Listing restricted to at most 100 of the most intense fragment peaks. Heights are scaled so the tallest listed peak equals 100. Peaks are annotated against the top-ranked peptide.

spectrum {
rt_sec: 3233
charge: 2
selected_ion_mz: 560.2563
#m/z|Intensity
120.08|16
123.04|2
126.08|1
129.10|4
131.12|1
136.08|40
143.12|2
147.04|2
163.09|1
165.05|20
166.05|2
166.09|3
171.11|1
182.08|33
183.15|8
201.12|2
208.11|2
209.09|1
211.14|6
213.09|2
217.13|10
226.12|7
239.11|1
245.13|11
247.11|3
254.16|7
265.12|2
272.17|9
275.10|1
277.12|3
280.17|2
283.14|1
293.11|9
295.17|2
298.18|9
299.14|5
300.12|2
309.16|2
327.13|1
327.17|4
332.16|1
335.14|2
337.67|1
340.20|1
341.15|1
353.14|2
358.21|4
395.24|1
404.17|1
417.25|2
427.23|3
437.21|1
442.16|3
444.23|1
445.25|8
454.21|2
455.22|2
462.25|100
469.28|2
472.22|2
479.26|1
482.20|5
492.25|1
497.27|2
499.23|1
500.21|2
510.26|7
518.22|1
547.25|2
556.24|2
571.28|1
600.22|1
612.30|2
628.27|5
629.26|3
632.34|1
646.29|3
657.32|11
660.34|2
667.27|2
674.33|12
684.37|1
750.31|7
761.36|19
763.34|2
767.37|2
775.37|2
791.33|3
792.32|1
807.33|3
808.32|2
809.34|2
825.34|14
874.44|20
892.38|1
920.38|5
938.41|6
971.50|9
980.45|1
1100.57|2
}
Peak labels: 136.08 [immonium Y] | 182.08 [y1] | 295.17 [y2] | 299.14 [a2] | 309.16 [internal PQT-H2O] | 327.13 [b2] | 327.17 [internal PQT] | 341.15 [internal DPQ] | 442.16 [b3] | 497.27 [internal PQTGL] | 660.34 [y6-H2O] | 667.27 [b5] | 750.31 [b6-H2O] | 775.37 [y7-H2O] | 807.33 [b7-H2O] | 808.32 [b7-NH3] | 825.34 [b7] | 938.41 [b8]
Proposed peptide: YYDPQTGLY
Confidence: strong
Bonds covered: 5 of 8
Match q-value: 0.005
Protein: RNA-binding protein 10 (RBM10, P98175)
Organism: Homo sapiens
Measured neutral mass: 1118.498 Da

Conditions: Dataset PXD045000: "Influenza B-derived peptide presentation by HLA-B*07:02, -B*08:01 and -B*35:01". The sample was sourced from Homo sapiens. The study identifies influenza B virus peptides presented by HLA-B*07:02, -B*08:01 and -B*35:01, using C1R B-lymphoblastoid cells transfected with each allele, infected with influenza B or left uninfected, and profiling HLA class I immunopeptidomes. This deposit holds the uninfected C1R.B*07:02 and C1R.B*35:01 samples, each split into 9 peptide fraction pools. The sample: strain: C1R.B*35:01; material: B-lymphoblastoid cells; genotype: transfected with HLA-B*35:01; treatment: uninfected; extract: HLA class I peptides immunopurified with W6/32 antibody; fraction: pool 6. The analysis was done without digesting the sample with a protease. Recorded on Q Exactive.